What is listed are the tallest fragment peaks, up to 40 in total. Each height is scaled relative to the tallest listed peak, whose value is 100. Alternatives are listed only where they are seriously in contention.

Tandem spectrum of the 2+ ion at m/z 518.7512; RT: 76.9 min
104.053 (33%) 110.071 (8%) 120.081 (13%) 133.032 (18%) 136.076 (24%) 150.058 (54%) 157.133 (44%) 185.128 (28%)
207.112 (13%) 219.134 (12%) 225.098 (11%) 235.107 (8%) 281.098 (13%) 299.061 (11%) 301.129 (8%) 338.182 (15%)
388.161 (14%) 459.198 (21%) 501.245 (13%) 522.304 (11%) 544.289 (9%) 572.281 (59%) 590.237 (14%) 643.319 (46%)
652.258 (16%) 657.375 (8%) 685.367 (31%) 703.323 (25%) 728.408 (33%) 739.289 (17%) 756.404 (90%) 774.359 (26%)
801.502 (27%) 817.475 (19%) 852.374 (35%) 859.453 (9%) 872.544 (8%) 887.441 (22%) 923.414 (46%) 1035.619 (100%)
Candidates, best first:
* LAISHYAMM (prob. 99%)
Modified residues: none
Monoisotopic mass: 1035.4882 Da
Intensity explained: 62%
Bonds covered: 8 of 8
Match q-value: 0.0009
From protein: Tyrosine-protein kinase JAK1 (JAK1, P23458)
Location: 195-203
Protein's organism: Homo sapiens
Fragment annotation:
150.058  y1
281.098  y2
652.258  y5
739.289  y6
852.374  y7
923.414  y8
185.128  b2
522.304  b5
685.367  b6
756.404  b7
887.441  b8
157.133  a2
657.375  a6
728.408  a7
859.453  a8
207.112  internal-YA-CO
225.098  internal-SH
235.107  internal-YA
301.129  internal-HY
338.182  internal-ISH
388.161  internal-SHY
459.198  internal-SHYA
501.245  internal-ISHY
104.053  imm(M)
110.071  imm(H)
136.076  imm(Y)

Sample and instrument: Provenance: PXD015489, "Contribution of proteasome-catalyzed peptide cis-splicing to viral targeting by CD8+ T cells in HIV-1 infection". Sample from Homo sapiens. Experimental condition: strain: CD4.221 HLA-C*03:03 transfectant; material: B cell line cells; treatment: HIV-1 NL4-3 infection; extract: HLA class I-bound peptides (W6/32 immunoprecipitation). The workflow contained no protease digestion step. The mass spectrometer was Orbitrap Fusion Lumos.